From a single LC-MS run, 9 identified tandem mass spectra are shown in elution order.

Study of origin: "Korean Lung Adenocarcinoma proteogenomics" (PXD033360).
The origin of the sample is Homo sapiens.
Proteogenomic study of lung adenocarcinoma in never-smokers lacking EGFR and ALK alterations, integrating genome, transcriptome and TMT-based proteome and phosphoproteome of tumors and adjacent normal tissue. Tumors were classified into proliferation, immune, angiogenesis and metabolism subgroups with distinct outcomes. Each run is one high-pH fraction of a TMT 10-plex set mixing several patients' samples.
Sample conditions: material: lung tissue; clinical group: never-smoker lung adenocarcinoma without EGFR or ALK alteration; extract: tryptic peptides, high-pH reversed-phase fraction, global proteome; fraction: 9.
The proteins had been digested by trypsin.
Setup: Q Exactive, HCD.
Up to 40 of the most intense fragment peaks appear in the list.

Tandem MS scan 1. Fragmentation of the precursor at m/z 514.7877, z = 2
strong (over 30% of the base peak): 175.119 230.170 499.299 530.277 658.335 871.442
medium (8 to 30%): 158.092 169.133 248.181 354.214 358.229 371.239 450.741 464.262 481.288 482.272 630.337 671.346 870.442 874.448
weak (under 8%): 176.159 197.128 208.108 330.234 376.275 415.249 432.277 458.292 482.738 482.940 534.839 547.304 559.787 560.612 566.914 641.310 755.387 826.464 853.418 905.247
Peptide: (+229.16)-QGDQPVR (high)
Assignments: y1-NH3 at 158.092, int. PV-CO at 169.133, y1 at 175.119, int. PV at 197.128, intact tag at 230.170, a1 at 330.234, y3-NH3 at 354.214, b1 at 358.229, y3 at 371.239, b2 at 415.249, y4-H2O at 481.288, y4-NH3 at 482.272, y4 at 499.299, b3 at 530.277, a4 at 630.337, b4-NH3 at 641.310, b4 at 658.335, y6 at 671.346, b5 at 755.387

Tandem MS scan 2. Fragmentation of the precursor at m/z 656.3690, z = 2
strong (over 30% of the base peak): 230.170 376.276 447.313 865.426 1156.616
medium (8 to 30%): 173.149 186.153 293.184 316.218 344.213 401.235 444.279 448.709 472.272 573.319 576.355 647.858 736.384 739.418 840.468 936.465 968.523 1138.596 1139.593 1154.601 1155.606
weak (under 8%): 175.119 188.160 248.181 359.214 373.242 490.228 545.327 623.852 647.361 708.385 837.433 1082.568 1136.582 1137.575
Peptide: (+229.16)-NGATYEAK(+229.16) (high)
Assignments: intact tag at 230.170, a1 at 316.218, b1 at 344.213, a2 at 373.242, y1 at 376.276, b2 at 401.235, a3 at 444.279, y2 at 447.313, b3 at 472.272, a4 at 545.327, b4 at 573.319, y3 at 576.355, precursor-H2O^2+ at 647.361, precursor-NH3^2+ at 647.858, a5 at 708.385, b5 at 736.384, y4 at 739.418, a6 at 837.433, y5 at 840.468, b6 at 865.426, b7 at 936.465, y7 at 968.523

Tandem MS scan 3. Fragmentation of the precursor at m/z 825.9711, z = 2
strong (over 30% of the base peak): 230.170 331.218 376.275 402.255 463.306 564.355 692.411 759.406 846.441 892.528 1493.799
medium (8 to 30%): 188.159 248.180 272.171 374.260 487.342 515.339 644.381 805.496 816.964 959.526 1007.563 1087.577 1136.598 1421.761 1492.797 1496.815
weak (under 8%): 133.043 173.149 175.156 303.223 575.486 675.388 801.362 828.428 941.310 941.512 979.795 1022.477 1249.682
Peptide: (+229.16)-TAIEDSIQTSK(+229.16) (high)
Assignments: intact tag at 230.170, a1 at 303.223, b1 at 331.218, a2 at 374.260, y1 at 376.275, b2 at 402.255, y2 at 463.306, a3 at 487.342, b3 at 515.339, y3 at 564.355, b4 at 644.381, y4-NH3 at 675.388, y4 at 692.411, b5 at 759.406, y5 at 805.496, precursor-H2O^2+ at 816.964, b6-H2O at 828.428, b6 at 846.441, y6 at 892.528, b7-H2O at 941.512, b7 at 959.526, y7 at 1007.563, b8 at 1087.577, y8 at 1136.598, y9 at 1249.682

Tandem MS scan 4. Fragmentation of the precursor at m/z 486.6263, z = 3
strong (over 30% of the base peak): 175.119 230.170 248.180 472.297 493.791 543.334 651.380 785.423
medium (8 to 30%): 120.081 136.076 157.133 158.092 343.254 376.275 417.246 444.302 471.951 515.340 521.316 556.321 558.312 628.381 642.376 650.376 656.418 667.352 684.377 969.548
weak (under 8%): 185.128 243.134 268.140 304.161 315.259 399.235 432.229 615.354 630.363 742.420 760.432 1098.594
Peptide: (+229.16)-LEALTQRLER (high)
Assignments: int. AL-CO at 157.133, y1-NH3 at 158.092, y1 at 175.119, int. AL at 185.128, intact tag at 230.170, int. LE at 243.134, y2 at 304.161, a1 at 315.259, b1 at 343.254, y3-H2O at 399.235, y3 at 417.246, a2 at 444.302, b2 at 472.297, y8^2+ at 493.791, a3 at 515.340, b7^2+ at 521.316, b3 at 543.334, y4-NH3 at 556.321, y9^2+ at 558.312, b9^2+ at 642.376, b4 at 656.418, y5-NH3 at 684.377, y6-NH3 at 785.423, y8-NH3 at 969.548, y9-NH3 at 1098.594

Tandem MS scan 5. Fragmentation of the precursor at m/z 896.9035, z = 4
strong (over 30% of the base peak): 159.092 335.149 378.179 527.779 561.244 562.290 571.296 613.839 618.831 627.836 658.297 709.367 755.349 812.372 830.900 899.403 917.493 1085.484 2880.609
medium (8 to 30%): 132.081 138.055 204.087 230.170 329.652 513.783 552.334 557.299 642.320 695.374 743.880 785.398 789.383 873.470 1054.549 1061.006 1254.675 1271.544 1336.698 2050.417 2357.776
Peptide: (+229.16)-GFTM(+15.99)IGEHSIYC(+57.02)TVNNDEGEWSGPPPEC(+57.02)R (fairly high)
Assignments: immonium W at 159.092, intact tag at 230.170, y5^2+ at 329.652, y2 at 335.149, y6^2+ at 378.179, y4 at 561.244, y5 at 658.297, y6 at 755.349, y7 at 812.372, y8 at 899.403, b7-CH4SO at 917.493, b8-CH4SO at 1054.549, y9 at 1085.484, y11 at 1271.544

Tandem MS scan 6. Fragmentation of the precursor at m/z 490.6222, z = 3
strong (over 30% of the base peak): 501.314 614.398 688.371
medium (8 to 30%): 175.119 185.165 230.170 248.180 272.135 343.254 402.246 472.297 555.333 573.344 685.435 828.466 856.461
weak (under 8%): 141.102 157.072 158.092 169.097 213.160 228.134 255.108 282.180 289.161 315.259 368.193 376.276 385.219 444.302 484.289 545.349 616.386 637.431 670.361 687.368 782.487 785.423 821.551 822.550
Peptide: (+229.16)-LETDPAIVINR (high)
Assignments: int. PA-CO at 141.102, y1-NH3 at 158.092, int. PA at 169.097, y1 at 175.119, int. IV-CO at 185.165, int. IV at 213.160, int. IN at 228.134, intact tag at 230.170, y2-NH3 at 272.135, int. PAI at 282.180, y2 at 289.161, a1 at 315.259, b1 at 343.254, y3-NH3 at 385.219, y3 at 402.246, a2 at 444.302, b2 at 472.297, y4-NH3 at 484.289, y4 at 501.314, a3 at 545.349, b3-H2O at 555.333, b3 at 573.344, y5 at 614.398, b4-H2O at 670.361, y6 at 685.435, b4 at 688.371, y7 at 782.487, b5 at 785.423, a6 at 828.466, b6 at 856.461

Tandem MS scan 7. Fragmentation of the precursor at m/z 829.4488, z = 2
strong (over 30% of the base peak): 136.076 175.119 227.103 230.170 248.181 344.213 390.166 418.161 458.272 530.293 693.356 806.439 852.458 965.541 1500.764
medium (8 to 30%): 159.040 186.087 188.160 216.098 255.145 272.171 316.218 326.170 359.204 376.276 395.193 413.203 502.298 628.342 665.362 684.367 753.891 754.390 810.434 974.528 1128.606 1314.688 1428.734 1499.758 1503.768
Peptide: (+229.16)-NWYLPAPEVSPR (high)
Assignments: immonium Y at 136.076, y1 at 175.119, int. PE at 227.103, intact tag at 230.170, y2-NH3 at 255.145, y2 at 272.171, a1 at 316.218, int. PEV at 326.170, b1 at 344.213, y3 at 359.204, int. PAPE at 395.193, int. PEVS at 413.203, y4 at 458.272, a2 at 502.298, b2 at 530.293, a3 at 665.362, y6 at 684.367, b3 at 693.356, b4 at 806.439, y8 at 852.458, y9 at 965.541, b6 at 974.528, y10 at 1128.606, y11 at 1314.688

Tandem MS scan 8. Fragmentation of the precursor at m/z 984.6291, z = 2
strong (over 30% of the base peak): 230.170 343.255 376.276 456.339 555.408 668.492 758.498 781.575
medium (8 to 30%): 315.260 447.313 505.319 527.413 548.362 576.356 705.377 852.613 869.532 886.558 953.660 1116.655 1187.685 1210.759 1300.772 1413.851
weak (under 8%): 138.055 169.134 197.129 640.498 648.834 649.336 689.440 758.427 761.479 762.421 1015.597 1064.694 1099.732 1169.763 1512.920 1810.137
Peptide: (+229.16)-LLVILATEQPLTAK(+229.16) (high)
Assignments: intact tag at 230.170, a1 at 315.260, b1 at 343.255, y1 at 376.276, y2 at 447.313, b2 at 456.339, a3 at 527.413, y3 at 548.362, b3 at 555.408, a4 at 640.498, b4 at 668.492, y5 at 758.498, b5 at 781.575, b6 at 852.613, y6-NH3 at 869.532, y6 at 886.558, b7 at 953.660, y7 at 1015.597, b8-H2O at 1064.694, y8 at 1116.655, y9 at 1187.685, b9 at 1210.759, y10 at 1300.772, y11 at 1413.851, y12 at 1512.920

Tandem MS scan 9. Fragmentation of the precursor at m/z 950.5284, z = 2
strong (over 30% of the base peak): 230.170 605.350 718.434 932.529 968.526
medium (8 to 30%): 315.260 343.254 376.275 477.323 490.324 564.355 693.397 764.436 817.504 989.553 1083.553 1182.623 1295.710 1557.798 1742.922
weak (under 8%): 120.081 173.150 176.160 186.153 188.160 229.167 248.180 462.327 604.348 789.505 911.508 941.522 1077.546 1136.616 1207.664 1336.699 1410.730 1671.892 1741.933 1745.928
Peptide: (+229.16)-LFDLVDGFAESTK(+229.16) (high)
Assignments: immonium F at 120.081, intact tag at 230.170, a1 at 315.260, b1 at 343.254, y1 at 376.275, a2 at 462.327, y2 at 477.323, b2 at 490.324, y3 at 564.355, b3 at 605.350, y4 at 693.397, b4 at 718.434, y5 at 764.436, a5 at 789.505, b5 at 817.504, y6 at 911.508, b6 at 932.529, precursor-H2O^2+ at 941.522, y7 at 968.526, b7 at 989.553, y8 at 1083.553, b8 at 1136.616, y9 at 1182.623, b9 at 1207.664, y10 at 1295.710, b10 at 1336.699, y11 at 1410.730, y12 at 1557.798